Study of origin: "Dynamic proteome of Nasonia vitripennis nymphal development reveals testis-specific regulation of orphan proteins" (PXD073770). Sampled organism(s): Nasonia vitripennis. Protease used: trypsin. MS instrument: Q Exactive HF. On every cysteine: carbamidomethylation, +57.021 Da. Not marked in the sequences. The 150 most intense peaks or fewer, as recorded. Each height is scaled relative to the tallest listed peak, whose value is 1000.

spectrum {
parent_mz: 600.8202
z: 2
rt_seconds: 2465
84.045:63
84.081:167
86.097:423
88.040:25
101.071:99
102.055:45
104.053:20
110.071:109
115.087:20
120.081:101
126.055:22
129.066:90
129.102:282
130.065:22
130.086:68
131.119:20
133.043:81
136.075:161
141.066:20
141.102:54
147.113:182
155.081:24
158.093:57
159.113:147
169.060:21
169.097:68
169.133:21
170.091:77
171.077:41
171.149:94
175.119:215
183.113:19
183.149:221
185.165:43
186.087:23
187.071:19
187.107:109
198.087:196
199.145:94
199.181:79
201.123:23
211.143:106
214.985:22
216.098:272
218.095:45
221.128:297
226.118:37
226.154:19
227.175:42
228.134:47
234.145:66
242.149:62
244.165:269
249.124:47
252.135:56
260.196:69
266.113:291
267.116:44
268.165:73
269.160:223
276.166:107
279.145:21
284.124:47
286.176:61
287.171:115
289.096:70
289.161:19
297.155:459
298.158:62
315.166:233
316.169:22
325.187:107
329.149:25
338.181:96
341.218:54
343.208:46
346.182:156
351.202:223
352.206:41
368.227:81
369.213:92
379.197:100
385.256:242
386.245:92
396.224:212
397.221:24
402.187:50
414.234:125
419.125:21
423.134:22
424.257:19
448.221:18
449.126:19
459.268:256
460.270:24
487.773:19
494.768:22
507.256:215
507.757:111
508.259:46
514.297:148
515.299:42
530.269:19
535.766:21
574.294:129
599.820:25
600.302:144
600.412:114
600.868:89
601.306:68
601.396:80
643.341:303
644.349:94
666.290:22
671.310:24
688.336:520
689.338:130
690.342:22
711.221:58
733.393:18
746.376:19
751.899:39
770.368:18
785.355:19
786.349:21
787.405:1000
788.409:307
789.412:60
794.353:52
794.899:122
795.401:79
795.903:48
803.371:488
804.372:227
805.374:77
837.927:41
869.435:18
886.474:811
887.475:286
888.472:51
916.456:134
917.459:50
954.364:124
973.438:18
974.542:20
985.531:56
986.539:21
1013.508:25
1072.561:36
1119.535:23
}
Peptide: GASVVVNDLGGGR (99%)
Modifications: none | Matched intensity: 45% | Measured neutral mass: 1199.626 Da | Order not fixed by the main ion series: G1-A2
Fragment annotation: 787.405 = y8 | 886.474 = y9 | 688.336 = y7 | 297.155 = b4-H2O | 86.097 = immonium L/I | 788.409 = y8 13C | 887.475 = y9 13C | 216.098 = b3 | 459.268 = y5 | 315.166 = b4 | 175.119 = y1 | 396.224 = b5-H2O | 198.087 = b3-H2O | 346.182 = y4 | 159.113 = int SV-CO | 689.338 = y7 13C | 574.294 = y6 | 414.234 = b5 | 287.171 = a4 | 187.107 = int SV | 101.071 = a2 | 171.149 = int VV-CO | 199.145 = int VV | 129.066 = b2 | 268.165 = int SVV-H2O | 169.097 = int SV-H2O | 298.158 = b4-H2O 13C | 286.176 = int SVV | 789.412 = y8 13C2 | 158.093 = y1-NH3 | 888.472 = y9 13C2 | 228.134 = int LGG | 88.040 = immonium D | 671.310 = y7-NH3 | 460.270 = y5 13C | 316.169 = b4 13C | 690.342 = y7 13C2 | 289.161 = y3